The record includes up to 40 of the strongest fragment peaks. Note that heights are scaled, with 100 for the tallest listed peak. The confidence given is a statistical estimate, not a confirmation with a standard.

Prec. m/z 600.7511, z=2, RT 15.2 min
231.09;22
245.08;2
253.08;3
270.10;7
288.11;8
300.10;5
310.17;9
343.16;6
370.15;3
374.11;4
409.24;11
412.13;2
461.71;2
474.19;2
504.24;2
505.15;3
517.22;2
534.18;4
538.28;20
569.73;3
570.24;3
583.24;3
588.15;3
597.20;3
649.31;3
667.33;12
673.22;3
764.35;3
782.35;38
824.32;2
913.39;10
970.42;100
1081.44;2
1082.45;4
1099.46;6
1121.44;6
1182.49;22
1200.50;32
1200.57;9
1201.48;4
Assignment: TEGMDEEVYK 99%
Molecular formula: C50H77N11O21S; Error: -11.6 ppm; Share of listed intensity explained: 61%; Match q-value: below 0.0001; Precursor neutral mass: 1199.488 Da; Residues the ladder does not order: E7-K10
Marked peaks:
970.42  y8
782.35  y6
1200.50  p
538.28  y4
667.33  y5
913.39  y7
1099.46  y9
534.18  b5
505.15  int MDEE
649.31  y5-18
764.35  y6-18
1081.44  y9-18
245.08  int DE

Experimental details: Proteolytic enzyme: trypsin.